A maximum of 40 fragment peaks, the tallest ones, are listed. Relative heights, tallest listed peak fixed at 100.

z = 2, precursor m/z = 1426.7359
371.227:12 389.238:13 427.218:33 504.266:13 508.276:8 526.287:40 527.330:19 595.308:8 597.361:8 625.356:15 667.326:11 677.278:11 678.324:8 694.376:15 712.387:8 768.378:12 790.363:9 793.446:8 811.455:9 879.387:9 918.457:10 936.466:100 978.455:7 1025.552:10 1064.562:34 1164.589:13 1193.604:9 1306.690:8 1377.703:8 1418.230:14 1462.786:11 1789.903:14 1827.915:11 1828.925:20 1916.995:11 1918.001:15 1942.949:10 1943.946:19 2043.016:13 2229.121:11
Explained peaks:
- y3 +EIK, 389.238
- y4 +D, 504.266
- y5 +Y, 667.326
- y6 +T, 768.378
- y8 +PA, 936.466
- y9 +K, 1064.562
- y10 +E, 1193.604
- y11 +L, 1306.690
- y12 +R, 1462.786
- y15 +LTC[Trioxidation], 1827.915
- y16 +D, 1942.949
- b5, 526.287
- b6 +V, 625.356
- b7 +S, 712.387
- b8 +V, 811.455
- b10 +VD, 1025.552
- b17, 1916.995
- y3-18, 371.227
- y8-18, 918.457
- b5-18, 508.276
- b7-18, 694.376
- b8-18, 793.446
- a6, 597.361
- prec-17(2+), 1418.230
- int PTLD, 427.218
- int RLEK, 527.330
- int PATYDE, 677.278
- y15+i, 1828.925
- b17+i, 1918.001
- y16+i, 1943.946
Best candidate: VPTLDVSVVDLTC[Trioxidation]RLEKPATYDEIK - 0.85; else another sequence or form - 0.15
Error: +1.7 ppm | Protein's organism: Acetivibrio thermocellus | Measured neutral mass: 2851.457 Da | Order not fixed by the main ion series: V1-D5, L11-C13, P18-A19, E23-K25

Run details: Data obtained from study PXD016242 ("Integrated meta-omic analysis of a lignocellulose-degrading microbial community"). The sample: organism: SEM1b microbial consortium (Ruminiclostridium thermocellum, Coprothermobacter proteolyticus, Methanothermobacter thermautotrophicus and others); material: cells from culture; medium: spruce cellulose medium; time: 13 h. Protease used: trypsin. Acquisition details: instrument Q Exactive, fragmentation HCD.